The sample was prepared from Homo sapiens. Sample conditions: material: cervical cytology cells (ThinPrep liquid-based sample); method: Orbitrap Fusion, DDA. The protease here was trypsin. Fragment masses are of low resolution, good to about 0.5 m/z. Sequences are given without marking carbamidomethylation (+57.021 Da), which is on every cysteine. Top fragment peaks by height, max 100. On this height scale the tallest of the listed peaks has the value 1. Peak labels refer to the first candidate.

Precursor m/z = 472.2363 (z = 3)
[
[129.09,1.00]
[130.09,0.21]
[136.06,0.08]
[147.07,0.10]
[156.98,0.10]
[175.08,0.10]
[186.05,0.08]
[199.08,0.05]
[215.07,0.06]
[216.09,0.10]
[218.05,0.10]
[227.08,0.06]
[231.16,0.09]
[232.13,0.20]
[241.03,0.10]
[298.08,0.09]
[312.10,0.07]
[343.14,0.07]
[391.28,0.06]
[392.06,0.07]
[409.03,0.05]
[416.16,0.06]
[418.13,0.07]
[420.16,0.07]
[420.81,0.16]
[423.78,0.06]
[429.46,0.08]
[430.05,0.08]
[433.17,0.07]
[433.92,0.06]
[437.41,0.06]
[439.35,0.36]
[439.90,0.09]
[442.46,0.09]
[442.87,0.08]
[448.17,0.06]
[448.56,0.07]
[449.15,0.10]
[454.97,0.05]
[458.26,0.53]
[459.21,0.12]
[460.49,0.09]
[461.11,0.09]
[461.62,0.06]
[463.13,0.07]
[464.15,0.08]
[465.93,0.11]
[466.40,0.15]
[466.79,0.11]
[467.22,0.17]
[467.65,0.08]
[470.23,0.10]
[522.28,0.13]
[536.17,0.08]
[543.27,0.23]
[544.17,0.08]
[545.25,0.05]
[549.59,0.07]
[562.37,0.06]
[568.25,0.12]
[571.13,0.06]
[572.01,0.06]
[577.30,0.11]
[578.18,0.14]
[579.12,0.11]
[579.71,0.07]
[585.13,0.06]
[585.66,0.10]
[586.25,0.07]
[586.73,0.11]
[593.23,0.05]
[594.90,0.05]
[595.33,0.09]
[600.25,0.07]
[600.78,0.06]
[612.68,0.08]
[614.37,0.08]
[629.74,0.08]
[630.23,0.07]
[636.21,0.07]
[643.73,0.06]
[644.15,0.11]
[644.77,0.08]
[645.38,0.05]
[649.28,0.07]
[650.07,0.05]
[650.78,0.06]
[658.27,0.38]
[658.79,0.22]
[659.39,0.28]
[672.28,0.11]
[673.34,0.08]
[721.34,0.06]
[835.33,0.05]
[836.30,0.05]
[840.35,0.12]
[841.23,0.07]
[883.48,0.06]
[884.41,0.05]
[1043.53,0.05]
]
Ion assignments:
  129.09 a2 or y1-H2O
  458.26 y4
  658.27 y11++
  439.35 y11+++
  466.40 precursor-H2O+++
  522.28 y8++
  459.21 y4 13C
  586.73 y9++
  577.30 y5-H2O or y9-H2O++
  147.07 y1
  218.05 y2
  470.23 b8-H2O++
  156.98 b2
  216.09 a3
  442.46 y7++
  595.33 y5
  883.48 y7
  1043.53 y8
Peptide candidates:
  VGSKCCKHPE(+14.02)AK	80%
  other	20%
Observed mass: 1413.687 Da